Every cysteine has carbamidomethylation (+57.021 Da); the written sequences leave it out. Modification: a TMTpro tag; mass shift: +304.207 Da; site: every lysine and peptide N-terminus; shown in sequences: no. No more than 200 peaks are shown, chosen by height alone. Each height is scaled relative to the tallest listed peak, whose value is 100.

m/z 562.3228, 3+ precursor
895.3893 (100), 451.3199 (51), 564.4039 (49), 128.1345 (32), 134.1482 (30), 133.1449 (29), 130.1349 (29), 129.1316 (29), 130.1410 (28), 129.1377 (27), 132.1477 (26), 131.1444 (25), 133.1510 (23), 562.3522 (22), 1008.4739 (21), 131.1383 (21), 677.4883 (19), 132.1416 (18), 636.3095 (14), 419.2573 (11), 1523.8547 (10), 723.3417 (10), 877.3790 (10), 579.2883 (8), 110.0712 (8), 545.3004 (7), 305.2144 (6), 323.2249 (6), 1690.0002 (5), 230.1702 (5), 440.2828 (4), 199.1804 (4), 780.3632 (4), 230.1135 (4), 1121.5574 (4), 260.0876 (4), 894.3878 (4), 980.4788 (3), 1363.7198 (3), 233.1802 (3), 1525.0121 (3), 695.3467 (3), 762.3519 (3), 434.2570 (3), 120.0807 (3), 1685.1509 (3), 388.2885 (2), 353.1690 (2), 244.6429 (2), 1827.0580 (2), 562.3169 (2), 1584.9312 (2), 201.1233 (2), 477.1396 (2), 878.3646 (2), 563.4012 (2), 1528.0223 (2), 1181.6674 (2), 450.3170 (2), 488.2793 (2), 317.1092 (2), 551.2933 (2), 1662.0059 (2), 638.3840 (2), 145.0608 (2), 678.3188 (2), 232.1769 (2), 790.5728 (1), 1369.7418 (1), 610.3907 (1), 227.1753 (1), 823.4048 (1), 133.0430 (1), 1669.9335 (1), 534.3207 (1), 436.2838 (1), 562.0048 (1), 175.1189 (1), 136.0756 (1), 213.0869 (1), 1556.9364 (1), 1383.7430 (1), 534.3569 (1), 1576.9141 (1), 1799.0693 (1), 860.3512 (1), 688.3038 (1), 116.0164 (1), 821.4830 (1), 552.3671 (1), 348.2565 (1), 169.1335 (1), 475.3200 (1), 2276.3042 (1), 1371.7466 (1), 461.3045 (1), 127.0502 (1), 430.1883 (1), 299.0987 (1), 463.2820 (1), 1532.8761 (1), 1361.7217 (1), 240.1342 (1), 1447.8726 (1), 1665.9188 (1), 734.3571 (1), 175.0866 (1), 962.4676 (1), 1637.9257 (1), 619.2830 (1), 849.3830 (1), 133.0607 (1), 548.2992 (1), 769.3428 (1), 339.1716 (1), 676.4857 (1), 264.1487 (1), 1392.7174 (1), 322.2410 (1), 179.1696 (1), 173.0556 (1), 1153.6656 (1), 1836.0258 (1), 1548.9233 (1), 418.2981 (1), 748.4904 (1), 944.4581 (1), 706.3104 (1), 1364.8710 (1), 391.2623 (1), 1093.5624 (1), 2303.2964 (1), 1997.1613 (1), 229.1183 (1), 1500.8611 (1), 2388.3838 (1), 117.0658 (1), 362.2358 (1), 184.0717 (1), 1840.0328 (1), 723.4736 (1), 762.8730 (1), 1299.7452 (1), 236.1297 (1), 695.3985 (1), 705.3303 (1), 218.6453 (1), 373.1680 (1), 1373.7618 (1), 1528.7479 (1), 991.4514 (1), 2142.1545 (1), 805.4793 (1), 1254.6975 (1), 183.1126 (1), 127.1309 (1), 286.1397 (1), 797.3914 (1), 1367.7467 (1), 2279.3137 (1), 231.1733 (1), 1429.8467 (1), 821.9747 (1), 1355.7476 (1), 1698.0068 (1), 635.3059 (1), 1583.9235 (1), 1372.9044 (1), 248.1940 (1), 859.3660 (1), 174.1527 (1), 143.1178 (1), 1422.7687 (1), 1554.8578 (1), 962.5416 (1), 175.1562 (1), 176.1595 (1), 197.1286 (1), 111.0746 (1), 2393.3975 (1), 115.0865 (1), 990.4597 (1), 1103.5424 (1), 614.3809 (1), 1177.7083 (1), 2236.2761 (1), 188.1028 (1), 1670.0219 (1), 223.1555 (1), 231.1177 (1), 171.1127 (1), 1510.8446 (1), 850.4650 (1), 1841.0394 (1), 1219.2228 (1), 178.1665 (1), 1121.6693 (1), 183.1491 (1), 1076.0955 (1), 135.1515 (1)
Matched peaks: y1 +K 451.3199, y2 +L 564.4039, y3 +L 677.4883, y4 +I 790.5728, b1 +N 419.2573, b2 +C 579.2883, b3 +G 636.3095, b4 +S 723.3417, b5 +G 780.3632, b6 +D 895.3893, b7 +I 1008.4739, b8 +L 1121.5574, b3-17 619.2830, b4-18 705.3303, b4-17 706.3104, b5-18 762.3519, b6-18 877.3790, b6-17 878.3646, b7-18 990.4597, b7-17 991.4514, b8-18 1103.5424, a1 391.2623, a2 551.2933, a4 695.3467, a7 980.4788, a8 1093.5624, int GS-28 117.0658, int GS-18 127.0502, int GS 145.0608, int GD 173.0556, int IL-28 199.1804, int DI-28 201.1233, int IL 227.1753, int DI 229.1183, int SGD 260.0876, int GDI 286.1397, int GSGD 317.1092, imm(C(cam)) 133.0430, tag ion 305.2144, reporter ion 127.1309, reporter ion 128.1345, reporter ion 129.1316, reporter ion 129.1377, reporter ion 130.1349, reporter ion 130.1410, reporter ion 131.1383, reporter ion 131.1444, reporter ion 132.1416, reporter ion 132.1477, reporter ion 133.1449, reporter ion 133.1510, reporter ion 134.1482, reporter ion 135.1515
Peptide matches:
  NCGSGDILLK: 99%
Modified residues: only the fixed ones | Elemental formula: C60[13C]14H127N15[15N]4O22S | Calculated mass: 1683.9475 Da | Error: -0.5 ppm | Share of listed intensity explained: 76% | Backbone bonds with an ion: 9 of 9 | Protein match: Similar to human chromosome 17 open reading frame 75 (C10h17orf75, D3ZEJ9) | Position in protein: 467-476 | Species: Rattus norvegicus | Observed mass: 1683.947 Da

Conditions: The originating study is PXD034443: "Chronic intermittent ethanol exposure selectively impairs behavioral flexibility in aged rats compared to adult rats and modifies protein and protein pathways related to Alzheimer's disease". Sample organism: Rattus norvegicus. Sample details: material: hippocampus; time: aged (70 weeks old at start); tmt mix: ethanol gavage and water gavage rats; fraction: 4. Peptides were produced with trypsin as the protease. Analysis was carried out on Q Exactive HF.